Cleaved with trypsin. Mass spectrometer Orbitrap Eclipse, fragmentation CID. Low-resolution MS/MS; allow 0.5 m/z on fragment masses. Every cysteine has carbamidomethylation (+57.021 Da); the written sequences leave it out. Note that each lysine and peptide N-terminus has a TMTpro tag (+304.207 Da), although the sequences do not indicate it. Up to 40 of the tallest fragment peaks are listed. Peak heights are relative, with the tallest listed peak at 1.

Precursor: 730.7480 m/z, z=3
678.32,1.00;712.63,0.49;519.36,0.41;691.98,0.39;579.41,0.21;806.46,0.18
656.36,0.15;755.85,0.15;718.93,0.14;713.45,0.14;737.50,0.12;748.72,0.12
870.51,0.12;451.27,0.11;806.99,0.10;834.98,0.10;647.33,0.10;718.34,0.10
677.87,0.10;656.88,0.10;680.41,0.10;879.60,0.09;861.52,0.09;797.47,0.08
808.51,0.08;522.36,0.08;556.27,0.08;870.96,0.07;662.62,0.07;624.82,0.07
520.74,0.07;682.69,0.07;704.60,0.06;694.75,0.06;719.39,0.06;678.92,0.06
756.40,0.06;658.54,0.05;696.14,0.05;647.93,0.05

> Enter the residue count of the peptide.
Residue count: 17.

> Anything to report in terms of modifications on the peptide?
None.

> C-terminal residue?
That is lysine (K).

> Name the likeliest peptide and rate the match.
1) FGHGTHVASIAAGTGAK - 0.99

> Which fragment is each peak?
451.27 [y1], 522.36 [y2], 579.41 [y3], 647.33 [b10-H2O²⁺], 656.36 [b10²⁺], 680.41 [y4], 691.98 [b11²⁺], 737.50 [y5], 755.85 [b13²⁺], 797.47 [b14-H2O²⁺], 806.46 [b14²⁺], 808.51 [y6], 834.98 [b15²⁺], 879.60 [y7]